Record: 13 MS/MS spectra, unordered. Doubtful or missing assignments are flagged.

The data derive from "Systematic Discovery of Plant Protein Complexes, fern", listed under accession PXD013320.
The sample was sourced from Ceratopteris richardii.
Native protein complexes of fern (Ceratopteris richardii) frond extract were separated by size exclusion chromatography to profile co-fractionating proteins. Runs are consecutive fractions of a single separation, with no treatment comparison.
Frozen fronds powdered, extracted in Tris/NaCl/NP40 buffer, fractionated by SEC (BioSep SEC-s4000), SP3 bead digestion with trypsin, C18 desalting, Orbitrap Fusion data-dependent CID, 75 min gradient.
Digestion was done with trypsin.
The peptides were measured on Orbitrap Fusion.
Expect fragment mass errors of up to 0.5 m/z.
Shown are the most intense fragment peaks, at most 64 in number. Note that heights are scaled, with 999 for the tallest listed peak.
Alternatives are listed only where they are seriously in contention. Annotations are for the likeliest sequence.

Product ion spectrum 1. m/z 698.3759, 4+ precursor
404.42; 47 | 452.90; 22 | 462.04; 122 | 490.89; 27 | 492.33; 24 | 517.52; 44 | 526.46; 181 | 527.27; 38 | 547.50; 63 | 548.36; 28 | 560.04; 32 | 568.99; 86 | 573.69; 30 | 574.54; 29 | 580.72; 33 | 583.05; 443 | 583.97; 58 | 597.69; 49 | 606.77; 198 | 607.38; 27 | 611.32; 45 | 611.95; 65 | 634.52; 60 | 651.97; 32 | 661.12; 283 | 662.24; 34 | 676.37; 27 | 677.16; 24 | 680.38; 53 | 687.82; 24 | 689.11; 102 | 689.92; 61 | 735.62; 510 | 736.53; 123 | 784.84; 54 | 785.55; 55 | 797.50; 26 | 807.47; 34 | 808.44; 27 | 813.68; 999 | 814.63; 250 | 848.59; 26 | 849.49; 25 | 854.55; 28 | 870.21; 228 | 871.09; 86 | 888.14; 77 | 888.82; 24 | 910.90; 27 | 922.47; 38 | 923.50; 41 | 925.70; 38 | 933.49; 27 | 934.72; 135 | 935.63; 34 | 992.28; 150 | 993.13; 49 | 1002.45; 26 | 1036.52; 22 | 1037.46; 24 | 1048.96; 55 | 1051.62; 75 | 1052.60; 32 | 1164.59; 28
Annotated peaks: {"462.04": "b8(2+)", "526.46": "b9(2+)", "583.05": "b10(2+)", "661.12": "b12(2+)", "676.37": "b6-H2O", "735.62": "y12(2+)", "807.47": "b7", "813.68": "y14(2+)", "848.59": "b15(2+)", "870.21": "y15(2+)", "922.47": "b8", "934.72": "y16(2+)", "992.28": "y17(2+)", "1051.62": "b9", "1052.60": "b9 isotope", "1164.59": "b10"}
Possible identities: {"KPAHLFLDEIGVPYDEKDTYVVIK at M+1": 0.99}
Formula: C131H201N29O38; Stretches of unproven order: K1-L7, G11-V12, P13-D15, E16-K24

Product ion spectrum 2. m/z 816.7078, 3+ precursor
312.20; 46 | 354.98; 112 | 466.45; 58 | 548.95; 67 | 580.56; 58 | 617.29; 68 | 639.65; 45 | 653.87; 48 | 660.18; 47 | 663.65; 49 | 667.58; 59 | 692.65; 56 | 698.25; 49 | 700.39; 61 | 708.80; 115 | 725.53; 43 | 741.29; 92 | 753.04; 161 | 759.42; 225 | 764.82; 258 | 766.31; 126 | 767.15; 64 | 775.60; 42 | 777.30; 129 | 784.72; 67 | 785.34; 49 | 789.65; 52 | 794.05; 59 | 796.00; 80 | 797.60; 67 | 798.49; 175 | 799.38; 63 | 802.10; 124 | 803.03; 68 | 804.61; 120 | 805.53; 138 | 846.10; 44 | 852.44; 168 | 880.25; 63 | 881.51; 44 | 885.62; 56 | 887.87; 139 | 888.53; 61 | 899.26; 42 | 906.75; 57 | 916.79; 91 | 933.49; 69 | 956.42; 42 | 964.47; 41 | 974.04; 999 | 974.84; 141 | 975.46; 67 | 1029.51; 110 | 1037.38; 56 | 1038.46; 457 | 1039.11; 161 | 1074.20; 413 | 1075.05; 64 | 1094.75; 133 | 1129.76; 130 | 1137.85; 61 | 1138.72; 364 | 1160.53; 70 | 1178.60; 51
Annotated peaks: {"617.29": "b6", "708.80": "y12(2+)", "759.42": "y21(3+)", "766.31": "y13(2+)", "802.10": "y14(2+)", "852.44": "y15(2+)", "887.87": "y16(2+)", "916.79": "y17(2+)", "974.04": "y18(2+)", "1029.51": "y19-H2O(2+)", "1038.46": "y19(2+)", "1074.20": "y20(2+)", "1129.76": "y21-H2O(2+)", "1138.72": "y21(2+)"}
Possible identities: {"ATEAEN(deam)GATADQKPTEM(ox)DVDLPK": 0.95}
Formula: C100H162N26O43S; Stretches of unproven order: A1-T2, Q12-K23

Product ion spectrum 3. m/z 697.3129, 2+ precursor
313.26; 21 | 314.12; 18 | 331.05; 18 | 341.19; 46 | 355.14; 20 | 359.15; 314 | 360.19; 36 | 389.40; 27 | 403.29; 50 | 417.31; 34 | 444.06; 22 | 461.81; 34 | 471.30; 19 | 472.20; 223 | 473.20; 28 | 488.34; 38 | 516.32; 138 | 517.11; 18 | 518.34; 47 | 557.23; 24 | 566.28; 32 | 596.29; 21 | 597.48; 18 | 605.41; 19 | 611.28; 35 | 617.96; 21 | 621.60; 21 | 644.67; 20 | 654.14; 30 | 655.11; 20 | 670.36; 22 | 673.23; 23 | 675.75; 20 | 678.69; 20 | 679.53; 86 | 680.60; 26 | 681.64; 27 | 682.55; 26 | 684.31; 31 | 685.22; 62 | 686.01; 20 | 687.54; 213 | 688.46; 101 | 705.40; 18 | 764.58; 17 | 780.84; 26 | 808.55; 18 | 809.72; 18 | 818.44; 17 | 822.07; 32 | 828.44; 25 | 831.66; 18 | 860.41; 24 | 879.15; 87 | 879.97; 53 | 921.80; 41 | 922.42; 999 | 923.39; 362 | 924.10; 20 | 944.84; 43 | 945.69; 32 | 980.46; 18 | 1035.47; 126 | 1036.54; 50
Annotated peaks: {"341.19": "b3-H2O", "359.15": "b3", "360.19": "b3 isotope", "461.81": "y7(2+)", "472.20": "b4", "473.20": "b4 isotope", "518.34": "y8(2+)", "566.28": "y4", "611.28": "y9(2+)", "828.44": "b7", "922.42": "y7", "923.39": "y7 isotope", "1035.47": "y8", "1036.54": "y8 isotope"}
Possible identities: {"N(deam)GWIPC(cam)VEFDR": 0.45}

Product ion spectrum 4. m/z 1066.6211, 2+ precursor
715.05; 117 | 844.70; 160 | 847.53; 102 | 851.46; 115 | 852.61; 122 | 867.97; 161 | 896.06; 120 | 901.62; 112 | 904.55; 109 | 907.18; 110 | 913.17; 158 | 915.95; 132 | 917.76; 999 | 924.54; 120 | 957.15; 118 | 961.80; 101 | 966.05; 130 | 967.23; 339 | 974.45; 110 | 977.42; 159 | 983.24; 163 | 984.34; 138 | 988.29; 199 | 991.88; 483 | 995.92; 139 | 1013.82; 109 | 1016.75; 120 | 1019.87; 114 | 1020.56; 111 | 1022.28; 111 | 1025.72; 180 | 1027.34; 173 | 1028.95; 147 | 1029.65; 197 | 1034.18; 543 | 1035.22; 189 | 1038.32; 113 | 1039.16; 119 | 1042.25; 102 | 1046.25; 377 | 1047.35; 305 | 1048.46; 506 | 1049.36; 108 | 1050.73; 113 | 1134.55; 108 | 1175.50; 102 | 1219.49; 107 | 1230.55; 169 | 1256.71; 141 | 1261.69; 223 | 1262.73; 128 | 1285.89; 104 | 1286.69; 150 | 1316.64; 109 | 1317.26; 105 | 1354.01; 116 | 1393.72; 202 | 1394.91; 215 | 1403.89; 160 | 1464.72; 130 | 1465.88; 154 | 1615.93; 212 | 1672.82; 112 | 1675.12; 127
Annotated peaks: {"1393.72": "y13", "1394.91": "y13 isotope", "1464.72": "y14", "1672.82": "b16"}
Possible identities: {"NLLLLVAGHSEILQGNPTLK at M+2": 0.40}

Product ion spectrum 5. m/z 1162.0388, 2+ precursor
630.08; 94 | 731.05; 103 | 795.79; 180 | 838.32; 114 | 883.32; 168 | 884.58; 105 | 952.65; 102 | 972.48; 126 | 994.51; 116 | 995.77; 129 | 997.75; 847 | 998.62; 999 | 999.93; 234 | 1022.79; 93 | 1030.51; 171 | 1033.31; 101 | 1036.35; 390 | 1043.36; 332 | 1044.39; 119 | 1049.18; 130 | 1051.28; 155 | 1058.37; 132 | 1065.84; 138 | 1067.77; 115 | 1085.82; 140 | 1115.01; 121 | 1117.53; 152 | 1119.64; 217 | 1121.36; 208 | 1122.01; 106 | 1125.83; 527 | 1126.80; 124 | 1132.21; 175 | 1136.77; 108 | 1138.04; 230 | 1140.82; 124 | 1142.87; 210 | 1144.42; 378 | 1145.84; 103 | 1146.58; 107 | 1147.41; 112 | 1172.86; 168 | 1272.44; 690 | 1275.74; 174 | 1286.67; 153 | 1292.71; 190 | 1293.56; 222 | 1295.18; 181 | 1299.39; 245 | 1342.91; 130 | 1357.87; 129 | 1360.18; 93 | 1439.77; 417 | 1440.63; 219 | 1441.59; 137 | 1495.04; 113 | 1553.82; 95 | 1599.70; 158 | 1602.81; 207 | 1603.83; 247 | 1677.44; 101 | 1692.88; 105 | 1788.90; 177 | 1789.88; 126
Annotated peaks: {"883.32": "b7", "1030.51": "b8", "1146.58": "y11-H2O", "1292.71": "y12", "1439.77": "y13", "1440.63": "y13 isotope", "1602.81": "y14", "1603.83": "y14 isotope", "1788.90": "y15", "1789.88": "y15 isotope"}
Possible identities: {"YAEGLWYFQPSEFQGGDTVK at M+1": 0.75}

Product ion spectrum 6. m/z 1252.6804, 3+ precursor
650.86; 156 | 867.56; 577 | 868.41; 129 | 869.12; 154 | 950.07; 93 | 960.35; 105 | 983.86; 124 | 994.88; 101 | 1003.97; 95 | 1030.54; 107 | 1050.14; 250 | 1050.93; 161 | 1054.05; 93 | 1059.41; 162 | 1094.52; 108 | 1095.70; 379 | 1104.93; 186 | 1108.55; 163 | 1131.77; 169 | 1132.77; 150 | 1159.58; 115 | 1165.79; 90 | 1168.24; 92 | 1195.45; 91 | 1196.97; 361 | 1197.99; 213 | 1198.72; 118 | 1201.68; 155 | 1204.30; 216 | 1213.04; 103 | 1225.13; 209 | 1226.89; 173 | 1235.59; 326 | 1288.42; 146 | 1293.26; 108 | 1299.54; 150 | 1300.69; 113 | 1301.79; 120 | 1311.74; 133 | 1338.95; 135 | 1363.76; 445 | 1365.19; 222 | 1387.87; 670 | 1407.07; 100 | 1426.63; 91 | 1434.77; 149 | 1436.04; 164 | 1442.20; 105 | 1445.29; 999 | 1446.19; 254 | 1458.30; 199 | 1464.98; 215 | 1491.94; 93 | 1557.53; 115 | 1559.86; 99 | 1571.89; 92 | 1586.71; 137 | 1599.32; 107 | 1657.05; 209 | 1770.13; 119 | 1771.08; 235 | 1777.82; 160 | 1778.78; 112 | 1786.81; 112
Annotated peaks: {"867.56": "b8", "868.41": "b8 isotope", "1050.14": "y20(2+)", "1196.97": "y23(2+)", "1363.76": "b13", "1387.87": "y13", "1491.94": "b29(2+)", "1559.86": "y15", "1657.05": "b16", "1770.13": "b17"}
Possible identities: {"LPPLFEAVPGIQTPPVLPDDVTASPTEVTTLQNGLK at M+1": 0.85}
Formula: C171H276N40O54; Stretches of unproven order: L1-V8, P9-T13, P14-V16, P18-V21, T22-A23, S24-T29, T30-K36

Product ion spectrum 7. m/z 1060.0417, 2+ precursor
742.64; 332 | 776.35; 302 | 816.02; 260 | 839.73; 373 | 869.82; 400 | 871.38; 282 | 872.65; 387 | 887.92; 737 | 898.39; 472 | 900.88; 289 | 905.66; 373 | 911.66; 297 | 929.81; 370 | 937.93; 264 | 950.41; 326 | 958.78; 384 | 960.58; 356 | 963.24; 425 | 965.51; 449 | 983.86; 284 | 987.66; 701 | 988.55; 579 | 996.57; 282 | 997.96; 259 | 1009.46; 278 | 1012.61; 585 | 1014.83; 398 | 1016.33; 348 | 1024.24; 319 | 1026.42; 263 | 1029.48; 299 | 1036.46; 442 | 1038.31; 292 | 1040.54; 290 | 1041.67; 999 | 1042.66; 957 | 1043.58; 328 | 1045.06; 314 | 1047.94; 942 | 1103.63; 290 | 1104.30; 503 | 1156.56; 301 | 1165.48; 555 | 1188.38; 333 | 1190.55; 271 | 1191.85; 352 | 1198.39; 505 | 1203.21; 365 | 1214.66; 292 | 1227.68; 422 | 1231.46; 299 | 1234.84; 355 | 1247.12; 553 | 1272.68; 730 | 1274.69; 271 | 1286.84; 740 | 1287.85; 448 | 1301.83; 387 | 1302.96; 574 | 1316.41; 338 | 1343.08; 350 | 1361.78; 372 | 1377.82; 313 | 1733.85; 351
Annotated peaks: {"742.64": "y6", "839.73": "y16(2+)", "996.57": "y9-H2O", "1214.66": "y11-H2O", "1361.78": "y12", "1733.85": "b17"}
Possible identities: {"EVIVAGGMESMSNAPFLLPR at M+1": 0.35}

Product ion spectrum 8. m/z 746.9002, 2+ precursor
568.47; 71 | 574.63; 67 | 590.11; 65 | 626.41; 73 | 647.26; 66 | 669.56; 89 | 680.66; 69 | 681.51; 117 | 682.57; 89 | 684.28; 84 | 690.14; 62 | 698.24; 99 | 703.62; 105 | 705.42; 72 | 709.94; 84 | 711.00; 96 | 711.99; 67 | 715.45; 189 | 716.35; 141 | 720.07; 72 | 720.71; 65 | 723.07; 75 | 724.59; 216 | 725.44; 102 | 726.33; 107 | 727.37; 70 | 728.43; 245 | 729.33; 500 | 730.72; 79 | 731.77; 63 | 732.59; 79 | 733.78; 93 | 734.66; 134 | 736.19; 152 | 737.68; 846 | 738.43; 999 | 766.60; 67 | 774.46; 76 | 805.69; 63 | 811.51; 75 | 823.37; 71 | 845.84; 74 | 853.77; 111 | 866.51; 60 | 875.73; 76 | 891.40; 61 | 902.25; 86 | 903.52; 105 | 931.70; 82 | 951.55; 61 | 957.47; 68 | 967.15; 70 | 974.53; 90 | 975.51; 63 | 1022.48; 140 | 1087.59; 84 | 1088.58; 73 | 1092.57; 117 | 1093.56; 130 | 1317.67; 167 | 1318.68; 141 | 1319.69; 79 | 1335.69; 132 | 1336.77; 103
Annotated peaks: {"626.41": "b5", "681.51": "y5", "737.68": "precursor-H2O(2+)", "811.51": "b7", "866.51": "y7", "957.47": "b8-NH3", "974.53": "b8", "975.51": "b8 isotope", "1087.59": "b9", "1088.58": "b9 isotope", "1092.57": "y9", "1317.67": "b11", "1318.68": "b11 isotope", "1335.69": "y11", "1336.77": "y11 isotope"}
Possible identities: {"RNELIANYLTER at M+1": 0.99}
Formula: C64H106N20O21; Stretches of unproven order: N2-E3, A6-N7, T10-E11

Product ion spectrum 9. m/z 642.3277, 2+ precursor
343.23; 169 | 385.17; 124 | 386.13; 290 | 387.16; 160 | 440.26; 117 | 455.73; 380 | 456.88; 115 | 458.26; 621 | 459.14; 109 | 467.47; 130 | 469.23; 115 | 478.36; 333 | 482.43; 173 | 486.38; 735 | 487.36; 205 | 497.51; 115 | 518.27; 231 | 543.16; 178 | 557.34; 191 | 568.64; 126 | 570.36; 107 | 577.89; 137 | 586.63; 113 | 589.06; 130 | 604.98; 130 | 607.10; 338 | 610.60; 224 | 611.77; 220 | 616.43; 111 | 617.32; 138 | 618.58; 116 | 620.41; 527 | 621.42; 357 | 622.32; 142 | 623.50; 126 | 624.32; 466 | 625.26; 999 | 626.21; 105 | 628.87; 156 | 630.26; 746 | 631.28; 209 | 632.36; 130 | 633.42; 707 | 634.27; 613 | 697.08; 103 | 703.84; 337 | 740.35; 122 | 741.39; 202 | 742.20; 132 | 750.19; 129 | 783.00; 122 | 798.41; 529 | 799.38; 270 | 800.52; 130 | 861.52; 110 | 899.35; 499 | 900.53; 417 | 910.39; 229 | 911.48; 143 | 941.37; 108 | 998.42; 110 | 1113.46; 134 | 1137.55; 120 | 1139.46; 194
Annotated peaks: {"343.23": "y3", "385.17": "b4", "458.26": "a5", "486.38": "b5", "487.36": "b5 isotope", "543.16": "b6", "557.34": "y11(2+)", "607.10": "y12(2+)", "633.42": "precursor-H2O(2+)", "741.39": "y7", "798.41": "y8", "799.38": "y8 isotope", "899.35": "y9", "941.37": "b10", "998.42": "y10", "1113.46": "y11", "1137.55": "b12"}
Possible identities: {"AVDVTGPN(deam)GEPVK": 0.90}
Formula: C55H90N14O21; Stretches of unproven order: P7-E10, P11-V12

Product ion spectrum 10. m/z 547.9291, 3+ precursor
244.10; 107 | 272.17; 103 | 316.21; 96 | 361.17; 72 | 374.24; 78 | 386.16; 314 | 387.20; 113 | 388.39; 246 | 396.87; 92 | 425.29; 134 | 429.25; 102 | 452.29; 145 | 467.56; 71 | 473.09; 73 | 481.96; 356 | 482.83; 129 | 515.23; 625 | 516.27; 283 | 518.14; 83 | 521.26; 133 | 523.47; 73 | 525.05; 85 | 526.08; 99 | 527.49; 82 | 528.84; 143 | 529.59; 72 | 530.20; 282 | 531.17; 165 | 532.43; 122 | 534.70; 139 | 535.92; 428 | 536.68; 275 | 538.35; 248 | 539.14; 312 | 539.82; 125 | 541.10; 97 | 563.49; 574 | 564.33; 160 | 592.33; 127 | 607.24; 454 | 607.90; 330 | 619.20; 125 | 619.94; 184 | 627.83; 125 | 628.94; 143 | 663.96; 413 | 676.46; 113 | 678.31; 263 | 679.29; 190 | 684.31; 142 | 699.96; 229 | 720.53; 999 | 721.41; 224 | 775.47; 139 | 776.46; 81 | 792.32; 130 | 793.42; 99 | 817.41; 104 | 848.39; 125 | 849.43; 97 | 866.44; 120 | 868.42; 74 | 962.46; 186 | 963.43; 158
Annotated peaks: {"316.21": "b3", "481.96": "y9(2+) or b9(2+)", "563.49": "y10(2+)", "607.90": "b12-H2O(2+)", "627.83": "y11(2+)", "962.46": "y9 or b9"}
Possible identities: {"VSEAEYEGPRGGSFR at M+1": 0.95}
Formula: C70H105N21O25; Stretches of unproven order: V1-E3, Y6-R15

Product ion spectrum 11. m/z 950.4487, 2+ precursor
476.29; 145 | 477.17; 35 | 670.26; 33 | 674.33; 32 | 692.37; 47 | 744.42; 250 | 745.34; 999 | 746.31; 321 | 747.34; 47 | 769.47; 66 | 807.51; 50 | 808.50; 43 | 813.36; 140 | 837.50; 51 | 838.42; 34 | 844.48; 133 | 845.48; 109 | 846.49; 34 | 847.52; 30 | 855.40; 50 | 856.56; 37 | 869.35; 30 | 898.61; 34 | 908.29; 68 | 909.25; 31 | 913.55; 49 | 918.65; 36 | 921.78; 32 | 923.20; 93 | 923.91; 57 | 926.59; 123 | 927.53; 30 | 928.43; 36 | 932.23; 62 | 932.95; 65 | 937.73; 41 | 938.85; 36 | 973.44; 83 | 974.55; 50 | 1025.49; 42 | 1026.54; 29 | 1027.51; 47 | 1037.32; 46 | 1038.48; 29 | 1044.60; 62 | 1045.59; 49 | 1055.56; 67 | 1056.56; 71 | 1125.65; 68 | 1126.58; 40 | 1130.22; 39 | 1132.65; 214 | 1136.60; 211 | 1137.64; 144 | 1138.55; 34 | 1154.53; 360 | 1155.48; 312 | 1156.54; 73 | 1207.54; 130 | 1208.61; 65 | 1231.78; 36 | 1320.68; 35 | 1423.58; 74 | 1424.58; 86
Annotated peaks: {"476.29": "y4", "477.17": "y4 isotope", "674.33": "b7-H2O", "692.37": "b7", "745.34": "y7", "746.31": "y7 isotope", "837.50": "b8-H2O", "838.42": "b8-H2O isotope", "844.48": "y8", "855.40": "b8", "926.59": "b9", "927.53": "b9 isotope", "973.44": "y9", "974.55": "y9 isotope", "1044.60": "y10", "1045.59": "y10 isotope", "1055.56": "b10", "1136.60": "b11-H2O", "1137.64": "b11-H2O isotope", "1154.53": "b11", "1155.48": "b11 isotope", "1207.54": "y11", "1208.61": "y11 isotope", "1320.68": "y12", "1423.58": "b14"}
Possible identities: {"GGTFTDIYAEVPGDPGFR at M+1": 0.90}
Formula: C86H123N21O28; Stretches of unproven order: G1-D6, P12-D14, P15-R18

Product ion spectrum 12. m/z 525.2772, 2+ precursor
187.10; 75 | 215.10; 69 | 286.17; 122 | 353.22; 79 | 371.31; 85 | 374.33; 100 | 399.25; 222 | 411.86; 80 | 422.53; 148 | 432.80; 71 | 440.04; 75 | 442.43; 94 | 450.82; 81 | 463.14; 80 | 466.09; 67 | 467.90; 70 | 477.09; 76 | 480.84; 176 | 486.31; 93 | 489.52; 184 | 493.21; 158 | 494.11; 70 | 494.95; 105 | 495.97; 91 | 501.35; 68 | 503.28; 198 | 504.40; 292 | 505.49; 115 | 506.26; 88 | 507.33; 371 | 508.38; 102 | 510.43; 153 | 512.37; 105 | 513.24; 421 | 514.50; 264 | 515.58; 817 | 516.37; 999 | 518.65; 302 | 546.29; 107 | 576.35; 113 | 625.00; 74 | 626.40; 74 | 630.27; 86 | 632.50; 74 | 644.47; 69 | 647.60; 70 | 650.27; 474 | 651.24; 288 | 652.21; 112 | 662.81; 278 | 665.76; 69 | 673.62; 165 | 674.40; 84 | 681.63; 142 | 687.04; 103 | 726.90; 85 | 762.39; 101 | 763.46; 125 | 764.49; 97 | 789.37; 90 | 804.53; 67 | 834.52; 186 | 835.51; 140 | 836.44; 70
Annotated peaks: {"187.10": "a2", "215.10": "b2", "286.17": "b3", "371.31": "a4", "374.33": "y3", "399.25": "b4", "503.28": "y4", "515.58": "precursor-H2O(2+)", "546.29": "b5", "650.27": "y5", "763.46": "y6", "834.52": "y7"}
Possible identities: {"VDAIFEQAR at M+1": 0.99}
Formula: C46H73N13O15; Stretches of unproven order: V1-D2, Q7-R9

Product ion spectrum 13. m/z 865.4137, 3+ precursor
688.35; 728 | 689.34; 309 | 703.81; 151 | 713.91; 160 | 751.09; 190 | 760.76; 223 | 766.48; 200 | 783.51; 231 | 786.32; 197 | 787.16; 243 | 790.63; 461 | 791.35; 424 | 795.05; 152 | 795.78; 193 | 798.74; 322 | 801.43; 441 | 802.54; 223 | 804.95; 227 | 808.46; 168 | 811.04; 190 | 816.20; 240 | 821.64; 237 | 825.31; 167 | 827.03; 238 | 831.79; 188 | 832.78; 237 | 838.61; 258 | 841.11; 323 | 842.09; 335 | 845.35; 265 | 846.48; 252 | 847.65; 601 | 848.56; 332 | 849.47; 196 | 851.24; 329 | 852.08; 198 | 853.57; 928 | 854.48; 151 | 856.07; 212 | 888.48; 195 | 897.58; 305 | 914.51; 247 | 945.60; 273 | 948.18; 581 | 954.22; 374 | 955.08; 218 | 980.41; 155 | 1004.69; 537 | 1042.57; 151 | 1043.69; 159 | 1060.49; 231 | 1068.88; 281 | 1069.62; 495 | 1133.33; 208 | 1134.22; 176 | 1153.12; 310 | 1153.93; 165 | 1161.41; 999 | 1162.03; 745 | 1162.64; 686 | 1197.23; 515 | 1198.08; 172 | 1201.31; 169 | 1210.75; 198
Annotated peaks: {"688.35": "y6", "689.34": "y6 isotope", "791.35": "y13(2+)", "801.43": "y7", "802.54": "y7 isotope", "841.11": "b15(2+)", "897.58": "b16(2+)", "914.51": "y8", "948.18": "y16(2+)", "954.22": "b17(2+)", "1004.69": "y17(2+)", "1042.57": "y9", "1133.33": "y19(2+)", "1162.03": "y20(2+)", "1197.23": "y21(2+)", "1210.75": "b22(2+)"}
Possible identities: {"NSAGQEINVTC(cam)EVQQLLGNNEVR + a sodium ion in place of a proton (+21.982 Da) (site open)": 0.90}